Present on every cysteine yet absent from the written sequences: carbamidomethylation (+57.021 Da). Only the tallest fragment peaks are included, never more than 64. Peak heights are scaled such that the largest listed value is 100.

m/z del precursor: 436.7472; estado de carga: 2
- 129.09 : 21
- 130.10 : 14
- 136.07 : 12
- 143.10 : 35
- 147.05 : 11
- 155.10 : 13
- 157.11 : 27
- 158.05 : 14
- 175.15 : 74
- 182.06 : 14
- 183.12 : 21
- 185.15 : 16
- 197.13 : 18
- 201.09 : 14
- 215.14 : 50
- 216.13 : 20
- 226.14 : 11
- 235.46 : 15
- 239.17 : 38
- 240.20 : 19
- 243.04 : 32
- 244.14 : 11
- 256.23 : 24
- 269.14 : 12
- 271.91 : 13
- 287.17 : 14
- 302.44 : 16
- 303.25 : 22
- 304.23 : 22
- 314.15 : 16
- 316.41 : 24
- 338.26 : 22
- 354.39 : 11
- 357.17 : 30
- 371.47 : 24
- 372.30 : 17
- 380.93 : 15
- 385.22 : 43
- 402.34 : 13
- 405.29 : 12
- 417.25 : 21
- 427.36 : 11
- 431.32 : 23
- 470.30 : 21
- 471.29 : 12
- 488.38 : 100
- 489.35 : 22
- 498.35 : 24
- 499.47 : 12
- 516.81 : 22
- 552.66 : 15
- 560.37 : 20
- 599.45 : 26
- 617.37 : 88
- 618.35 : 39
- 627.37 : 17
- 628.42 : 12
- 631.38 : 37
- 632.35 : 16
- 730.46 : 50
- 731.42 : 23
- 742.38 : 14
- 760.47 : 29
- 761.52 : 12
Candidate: AALEAIER (almost certain)
Modified residues: none
Monoisotopic mass: 871.4763 Da
Intensity explained: 40%
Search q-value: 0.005
Observed mass: 871.480 Da
Order not shown by the fragments: none
Assignments: 143.10 [b2] | 157.11 [y1-H2O] | 175.15 [y1] | 256.23 [b3] | 287.17 [y2-NH3] | 304.23 [y2] | 385.22 [b4] | 417.25 [y3] | 470.30 [y4-H2O] | 488.38 [y4] | 489.35 [y4 isotope] | 617.37 [y5] | 618.35 [y5 isotope] | 730.46 [y6] | 731.42 [y6 isotope]

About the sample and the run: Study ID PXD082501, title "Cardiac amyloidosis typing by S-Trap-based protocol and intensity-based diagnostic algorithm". Sample origin: Homo sapiens. Sample conditions: material: endomyocardial biopsy, amyloid-rich microdissected area; clinical group: cardiac amyloidosis; extract: S-Trap tryptic digest. The digestion used trypsin. Acquisition: HCD on Orbitrap Fusion. Fragment m/z values are accurate only to about 0.5.